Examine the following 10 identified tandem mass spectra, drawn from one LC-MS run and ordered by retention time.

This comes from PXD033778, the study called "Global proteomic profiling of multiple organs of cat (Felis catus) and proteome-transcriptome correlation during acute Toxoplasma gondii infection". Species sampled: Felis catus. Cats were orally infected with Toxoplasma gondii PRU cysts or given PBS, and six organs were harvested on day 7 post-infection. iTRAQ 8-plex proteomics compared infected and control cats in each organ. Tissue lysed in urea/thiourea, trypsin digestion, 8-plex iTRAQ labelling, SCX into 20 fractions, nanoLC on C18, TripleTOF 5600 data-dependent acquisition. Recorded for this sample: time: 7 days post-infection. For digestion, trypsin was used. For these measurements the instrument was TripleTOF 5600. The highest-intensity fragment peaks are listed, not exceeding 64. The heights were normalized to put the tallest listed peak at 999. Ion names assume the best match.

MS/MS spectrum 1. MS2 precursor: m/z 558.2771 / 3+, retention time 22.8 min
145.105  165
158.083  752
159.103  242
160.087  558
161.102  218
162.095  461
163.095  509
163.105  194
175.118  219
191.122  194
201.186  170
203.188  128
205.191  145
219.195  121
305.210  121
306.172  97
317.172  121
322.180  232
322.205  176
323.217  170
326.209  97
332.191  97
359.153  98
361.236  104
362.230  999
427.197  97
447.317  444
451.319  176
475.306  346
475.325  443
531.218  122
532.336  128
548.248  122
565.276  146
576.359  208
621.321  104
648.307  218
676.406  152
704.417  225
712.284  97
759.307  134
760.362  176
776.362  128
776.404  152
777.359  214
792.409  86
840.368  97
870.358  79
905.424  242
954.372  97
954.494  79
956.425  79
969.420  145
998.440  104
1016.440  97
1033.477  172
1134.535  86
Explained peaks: y1 +R = 175.118; y4 +NEF = 565.276; y6 +QM[Oxidation] = 840.368; y7 +E = 969.420; b1 +[iTRAQ8plex]-G = 362.230; b2 +I = 475.325; b3 +T = 576.359; b4 +Q = 704.417; y4-NH3 = 548.248; y5-CH4SO = 648.307; y6-CH4SO = 776.362; a2 = 447.317; TQE internal = 359.153; whole tag = 305.210
Peptide candidates:
#1 [iTRAQ8plex]-GITQEQM[Oxidation]NEFR, probability 99%

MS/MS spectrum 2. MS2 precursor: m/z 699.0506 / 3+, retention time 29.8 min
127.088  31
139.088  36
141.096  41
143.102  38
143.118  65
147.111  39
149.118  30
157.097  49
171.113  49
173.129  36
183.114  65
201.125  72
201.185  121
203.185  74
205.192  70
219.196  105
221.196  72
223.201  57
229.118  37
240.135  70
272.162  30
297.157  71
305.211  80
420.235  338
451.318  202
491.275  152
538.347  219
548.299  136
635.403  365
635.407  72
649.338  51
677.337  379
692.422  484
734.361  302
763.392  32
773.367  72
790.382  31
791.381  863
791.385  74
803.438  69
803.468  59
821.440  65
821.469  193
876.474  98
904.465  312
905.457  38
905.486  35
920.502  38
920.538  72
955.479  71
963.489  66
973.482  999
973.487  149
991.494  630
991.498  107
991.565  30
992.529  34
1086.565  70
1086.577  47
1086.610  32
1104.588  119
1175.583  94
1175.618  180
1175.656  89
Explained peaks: y1 +K[iTRAQ8plex] = 451.318; y2 +S = 538.347; y3 +P = 635.403; y4 +G = 692.422; y5 +E = 821.469; y6 +V = 920.538; y7 +A = 991.565; b1 +[iTRAQ8plex]-D = 420.235; b2 +A = 491.275; b3 +G = 548.299; b4 +E = 677.337; b5 +G = 734.361; b6 +G = 791.385; b7 +L = 904.465; b8 +S = 991.498; b9 +L = 1104.588; b10 +A = 1175.618; y5-H2O = 803.468; b6-H2O = 773.367; b8-H2O = 973.487; b9-H2O = 1086.577; a6 = 763.392; a7 = 876.474; GL-CO internal = 143.118; GL internal = 171.113; LS-CO internal = 173.129; LS-H2O internal = 183.114; LS internal = 201.125; VE internal = 229.118; SLA internal = 272.162; whole tag = 305.211
Peptide candidates:
#1 [iTRAQ8plex]-DAGEGGLSLAVEGPSK[iTRAQ8plex], probability 99%

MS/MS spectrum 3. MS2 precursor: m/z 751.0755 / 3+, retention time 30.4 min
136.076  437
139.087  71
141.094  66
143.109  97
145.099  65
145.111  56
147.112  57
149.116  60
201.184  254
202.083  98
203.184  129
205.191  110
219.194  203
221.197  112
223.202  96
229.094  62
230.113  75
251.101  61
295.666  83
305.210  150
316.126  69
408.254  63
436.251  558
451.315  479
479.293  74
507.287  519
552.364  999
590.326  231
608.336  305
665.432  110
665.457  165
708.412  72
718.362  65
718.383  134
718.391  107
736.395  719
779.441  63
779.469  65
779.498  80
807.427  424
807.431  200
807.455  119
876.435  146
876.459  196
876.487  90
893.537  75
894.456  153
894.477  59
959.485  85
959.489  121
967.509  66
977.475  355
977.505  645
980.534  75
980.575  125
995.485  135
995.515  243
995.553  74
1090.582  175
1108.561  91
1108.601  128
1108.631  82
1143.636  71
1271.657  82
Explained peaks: y1 +K[iTRAQ8plex] = 451.315; y2 +T = 552.364; y3 +I = 665.457; y4 +N = 779.498; y5 +N = 893.537; y6 +S = 980.575; y7 +Y = 1143.636; b1 +[iTRAQ8plex]-M = 436.251; b2 +A = 507.287; b3 +T = 608.336; b4 +Q = 736.395; b5 +A = 807.431; b6 +S = 894.456; b7 +T = 995.515; b8 +L = 1108.601; b9 +Y = 1271.657; b3-H2O = 590.326; b4-H2O = 718.383; b6-H2O = 876.459; b7-H2O = 977.505; b8-H2O = 1090.582; a1 = 408.254; a2 = 479.293; a5 = 779.441; SN internal = 202.083; NN internal = 229.094; TQ internal = 230.113; YS internal = 251.101; SNN internal = 316.126; immonium Y = 136.076; whole tag = 305.210
Peptide candidates:
#1 [iTRAQ8plex]-MATQASTLYSNNITK[iTRAQ8plex], probability 99%

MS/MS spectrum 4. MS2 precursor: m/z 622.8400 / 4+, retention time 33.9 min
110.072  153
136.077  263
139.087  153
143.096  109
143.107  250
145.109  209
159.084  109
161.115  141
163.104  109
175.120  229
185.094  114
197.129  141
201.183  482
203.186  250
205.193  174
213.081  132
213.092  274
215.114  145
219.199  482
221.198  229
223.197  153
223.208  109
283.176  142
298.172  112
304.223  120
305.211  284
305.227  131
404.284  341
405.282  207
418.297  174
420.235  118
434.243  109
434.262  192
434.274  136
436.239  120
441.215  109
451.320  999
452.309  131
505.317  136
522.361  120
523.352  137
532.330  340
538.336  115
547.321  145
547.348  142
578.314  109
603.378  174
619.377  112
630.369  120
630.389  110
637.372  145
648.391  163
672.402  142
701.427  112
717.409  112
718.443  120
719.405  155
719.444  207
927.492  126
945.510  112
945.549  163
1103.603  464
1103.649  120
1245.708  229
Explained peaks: y1 +K[iTRAQ8plex] = 451.320; y2 +A = 522.361; y3 +D = 637.372; b1 +[iTRAQ8plex]-V = 404.284; b2 +Q = 532.330; b3 +A = 603.378; b4 +N = 717.409; b6 +LD = 945.549; y3-H2O = 619.377; whole tag = 305.211
Peptide candidates:
#1 [iTRAQ8plex]-VQANLDAPDINIEGPDAK[iTRAQ8plex], probability 90%

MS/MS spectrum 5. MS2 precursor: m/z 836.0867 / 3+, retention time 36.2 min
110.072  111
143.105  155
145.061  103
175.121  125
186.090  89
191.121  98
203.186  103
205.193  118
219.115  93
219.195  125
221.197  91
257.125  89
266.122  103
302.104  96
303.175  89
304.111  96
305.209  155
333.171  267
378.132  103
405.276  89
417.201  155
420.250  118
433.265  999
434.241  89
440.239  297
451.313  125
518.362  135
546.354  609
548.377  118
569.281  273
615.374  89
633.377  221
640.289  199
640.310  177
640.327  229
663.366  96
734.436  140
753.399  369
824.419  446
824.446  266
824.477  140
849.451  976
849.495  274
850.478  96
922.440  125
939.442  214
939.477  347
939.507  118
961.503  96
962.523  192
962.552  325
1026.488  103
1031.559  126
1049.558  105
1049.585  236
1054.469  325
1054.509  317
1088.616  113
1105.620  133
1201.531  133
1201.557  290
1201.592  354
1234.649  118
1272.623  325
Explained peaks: y1 +R = 175.121; y2 +Q = 303.175; y3 +H = 440.239; y4 +E = 569.281; y5 +A = 640.310; y6 +L = 753.399; y7 +A = 824.446; y8 +D = 939.477; y9 +D = 1054.509; y10 +F = 1201.557; b1 +[iTRAQ8plex]-Q = 433.265; b2 +L = 546.354; b3 +S = 633.377; b4 +T = 734.436; b5 +D = 849.451; b6 +L = 962.552; b7 +S = 1049.585; b9 +GQ = 1234.649; y8-NH3 = 922.440; b3-H2O = 615.374; b7-H2O = 1031.559; a1 = 405.276; a2 = 518.362; SG internal = 145.061; GQA internal = 257.125; HQ internal = 266.122; STD internal = 304.111; FDD internal = 378.132; LSTD internal = 417.201; immonium H = 110.072
Peptide candidates:
#1 [iTRAQ8plex]-QLSTDLSGQAFDDALAEHQR, probability 99%

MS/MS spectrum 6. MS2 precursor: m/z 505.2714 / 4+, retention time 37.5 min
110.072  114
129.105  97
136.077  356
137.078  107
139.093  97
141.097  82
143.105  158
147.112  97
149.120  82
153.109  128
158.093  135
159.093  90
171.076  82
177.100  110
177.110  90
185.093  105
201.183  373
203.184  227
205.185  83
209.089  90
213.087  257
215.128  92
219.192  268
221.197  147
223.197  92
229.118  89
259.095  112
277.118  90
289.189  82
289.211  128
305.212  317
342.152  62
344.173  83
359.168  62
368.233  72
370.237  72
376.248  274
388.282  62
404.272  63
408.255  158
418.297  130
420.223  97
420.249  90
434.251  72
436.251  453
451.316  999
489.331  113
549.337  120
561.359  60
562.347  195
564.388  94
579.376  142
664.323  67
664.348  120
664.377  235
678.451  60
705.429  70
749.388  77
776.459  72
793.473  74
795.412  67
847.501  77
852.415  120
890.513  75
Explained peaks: y1 +K[iTRAQ8plex] = 451.316; y2 +Q = 579.376; y3 +V = 678.451; y4 +D = 793.473; y5 +P = 890.513; b1 +[iTRAQ8plex]-M = 436.251; b2 +I = 549.337; b3 +D = 664.377; b4 +M = 795.412; b5 +G = 852.415; y2-NH3 = 562.347; y4-NH3 = 776.459; a1 = 408.255; whole tag = 305.212
Peptide candidates:
#1 [iTRAQ8plex]-MIDMGFEPDVQK[iTRAQ8plex], probability 99%

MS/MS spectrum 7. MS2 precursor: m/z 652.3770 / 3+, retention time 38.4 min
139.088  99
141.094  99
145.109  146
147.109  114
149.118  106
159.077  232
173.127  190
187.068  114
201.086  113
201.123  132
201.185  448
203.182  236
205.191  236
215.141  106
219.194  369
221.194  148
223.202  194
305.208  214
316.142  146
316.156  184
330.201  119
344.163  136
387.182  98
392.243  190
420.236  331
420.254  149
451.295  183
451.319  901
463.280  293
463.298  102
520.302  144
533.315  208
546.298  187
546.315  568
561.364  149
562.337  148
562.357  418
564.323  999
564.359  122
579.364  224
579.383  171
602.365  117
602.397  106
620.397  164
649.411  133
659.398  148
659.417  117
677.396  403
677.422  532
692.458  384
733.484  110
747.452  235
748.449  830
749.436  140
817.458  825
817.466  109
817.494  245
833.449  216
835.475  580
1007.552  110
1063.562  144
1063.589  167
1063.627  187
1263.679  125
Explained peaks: y1 +K[iTRAQ8plex] = 451.319; y2 +Q = 579.383; y3 +L = 692.458; y6 +DAE = 1007.552; b1 +[iTRAQ8plex]-S = 392.243; b2 +A = 463.280; b3 +T = 564.323; b4 +L = 677.422; b5 +A = 748.449; b6 +S = 835.475; b8 +ID = 1063.589; b10 +AE = 1263.679; y2-H2O = 561.364; y2-NH3 = 562.357; b3-H2O = 546.315; b4-H2O = 659.398; b6-H2O = 817.466; AS internal = 159.077; SI-CO internal = 173.127; AE internal = 201.086; SI internal = 201.123
Peptide candidates:
#1 [iTRAQ8plex]-SATLASIDAELQK[iTRAQ8plex], probability 99%

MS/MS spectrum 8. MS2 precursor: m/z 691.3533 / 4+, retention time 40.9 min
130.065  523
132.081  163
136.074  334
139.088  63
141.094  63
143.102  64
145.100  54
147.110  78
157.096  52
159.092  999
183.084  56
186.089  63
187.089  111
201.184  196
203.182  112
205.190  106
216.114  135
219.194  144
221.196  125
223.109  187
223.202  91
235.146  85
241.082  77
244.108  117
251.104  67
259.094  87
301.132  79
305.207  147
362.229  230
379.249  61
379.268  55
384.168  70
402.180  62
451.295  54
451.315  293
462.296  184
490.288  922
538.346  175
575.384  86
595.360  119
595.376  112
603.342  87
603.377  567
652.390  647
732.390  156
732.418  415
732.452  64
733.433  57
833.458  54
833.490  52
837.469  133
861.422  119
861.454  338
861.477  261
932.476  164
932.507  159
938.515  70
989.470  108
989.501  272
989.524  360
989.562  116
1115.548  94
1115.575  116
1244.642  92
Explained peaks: y1 +K[iTRAQ8plex] = 451.315; y2 +S = 538.346; y3 +G = 595.376; y4 +G = 652.390; y6 +GQ = 837.469; y7 +T = 938.515; b1 +[iTRAQ8plex]-G = 362.229; b2 +Q = 490.288; b3 +I = 603.377; b4 +E = 732.418; b5 +E = 861.454; b6 +A = 932.507; b7 +G = 989.524; b9-H2O = 1244.642; a2 = 462.296; a3 = 575.384; a5 = 833.458; VG internal = 157.096; GW-CO internal = 216.114; GW internal = 244.108; immonium Y = 136.074; immonium W = 159.092
Peptide candidates:
#1 [iTRAQ8plex]-GQIEEAGWSYVGGWTGQGGSK[iTRAQ8plex], probability 99%

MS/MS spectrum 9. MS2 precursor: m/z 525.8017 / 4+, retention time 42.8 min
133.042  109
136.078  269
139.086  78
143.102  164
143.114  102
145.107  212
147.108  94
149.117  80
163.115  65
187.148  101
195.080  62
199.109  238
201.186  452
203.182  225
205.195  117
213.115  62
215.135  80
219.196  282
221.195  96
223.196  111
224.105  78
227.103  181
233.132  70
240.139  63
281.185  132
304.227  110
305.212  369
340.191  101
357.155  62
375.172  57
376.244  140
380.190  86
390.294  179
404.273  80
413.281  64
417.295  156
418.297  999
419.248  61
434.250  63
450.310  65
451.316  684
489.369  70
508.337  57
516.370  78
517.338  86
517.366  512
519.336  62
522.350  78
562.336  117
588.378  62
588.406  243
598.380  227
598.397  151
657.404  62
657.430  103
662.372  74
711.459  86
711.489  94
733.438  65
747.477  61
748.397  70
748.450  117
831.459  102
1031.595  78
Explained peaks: y1 +K[iTRAQ8plex] = 451.316; y2 +F = 598.380; y3 +L = 711.459; b1 +[iTRAQ8plex]-I = 418.297; b2 +V = 517.366; b3 +A = 588.406; y10-NH3^2 = 748.397; b5-H2O = 831.459; b7-H2O = 1031.595; a1 = 390.294; a2 = 489.369; immonium C(cam) = 133.042; whole tag = 305.212
Peptide candidates:
#1 [iTRAQ8plex]-IVAC[Carbamidomethyl]TLSNPELFK[iTRAQ8plex], probability 99%

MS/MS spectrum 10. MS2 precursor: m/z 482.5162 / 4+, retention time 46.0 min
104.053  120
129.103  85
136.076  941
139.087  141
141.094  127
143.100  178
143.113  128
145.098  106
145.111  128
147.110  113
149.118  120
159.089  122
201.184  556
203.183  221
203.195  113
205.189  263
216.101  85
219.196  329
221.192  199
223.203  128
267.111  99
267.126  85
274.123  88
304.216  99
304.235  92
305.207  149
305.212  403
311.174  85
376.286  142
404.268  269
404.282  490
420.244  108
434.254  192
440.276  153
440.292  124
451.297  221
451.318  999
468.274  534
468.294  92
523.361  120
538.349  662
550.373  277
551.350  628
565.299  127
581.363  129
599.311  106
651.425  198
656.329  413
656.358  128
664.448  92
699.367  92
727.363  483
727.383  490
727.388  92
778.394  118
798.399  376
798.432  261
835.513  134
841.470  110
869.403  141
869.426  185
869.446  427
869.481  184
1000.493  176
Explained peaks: y1 +K[iTRAQ8plex] = 451.318; y2 +S = 538.349; y3 +I = 651.425; b1 +[iTRAQ8plex]-Y = 468.274; b2 +M = 599.311; b3 +G = 656.329; b4 +A = 727.383; b5 +A = 798.399; b6 +A = 869.446; b7 +M = 1000.493; y10-NH3^2 = 656.358; a1 = 440.276; AAM internal = 274.123; immonium M = 104.053; immonium Y = 136.076; whole tag = 305.212
Peptide candidates:
#1 [iTRAQ8plex]-YMGAAAMYLISK[iTRAQ8plex], probability 99%